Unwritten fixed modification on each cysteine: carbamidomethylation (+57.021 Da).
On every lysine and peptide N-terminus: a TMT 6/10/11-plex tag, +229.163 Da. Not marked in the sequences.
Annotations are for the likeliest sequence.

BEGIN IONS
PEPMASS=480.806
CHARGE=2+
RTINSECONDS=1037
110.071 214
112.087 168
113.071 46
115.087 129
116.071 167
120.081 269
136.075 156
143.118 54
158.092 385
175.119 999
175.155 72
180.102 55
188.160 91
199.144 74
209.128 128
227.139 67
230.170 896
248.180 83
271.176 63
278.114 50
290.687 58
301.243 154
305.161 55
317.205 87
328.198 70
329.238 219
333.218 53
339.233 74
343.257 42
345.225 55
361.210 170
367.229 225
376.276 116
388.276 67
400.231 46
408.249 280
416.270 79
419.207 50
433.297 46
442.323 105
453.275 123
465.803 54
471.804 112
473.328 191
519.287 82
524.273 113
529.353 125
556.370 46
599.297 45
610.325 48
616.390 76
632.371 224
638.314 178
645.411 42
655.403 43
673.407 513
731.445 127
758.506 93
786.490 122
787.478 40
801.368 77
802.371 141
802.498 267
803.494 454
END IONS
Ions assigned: 175.119 y_1+, 345.225 y_3+, 519.287 y_5+, 632.371 y_6+, 329.238 b_1+, 442.323 b_2+, 529.353 b_3+, 616.390 b_4+, 673.407 b_5+, 786.490 b_6+, 158.092 y_1-NH3+, 271.176 y_2-NH3+, 328.198 y_3-NH3+, 301.243 a_1+, 645.411 a_5+, 471.804 parent-H2O++, 112.087 immonium R-NH3, 230.170 cleaved tag
Top hit: VLSSGLR (98%)
From protein: Aminoadipate aminotransferase (AADAT, A0A8V0Y225)
Species: Gallus gallus
Measured neutral mass: 959.597 Da

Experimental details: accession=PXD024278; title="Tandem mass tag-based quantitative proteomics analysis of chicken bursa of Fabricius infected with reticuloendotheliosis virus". The sample analysed here came from Gallus gallus. Experimental condition: strain: specific-pathogen-free chicken; material: bursa of Fabricius; fraction: 8. For digestion, trypsin was used. Instrument: Q Exactive Plus (fragmentation by HCD).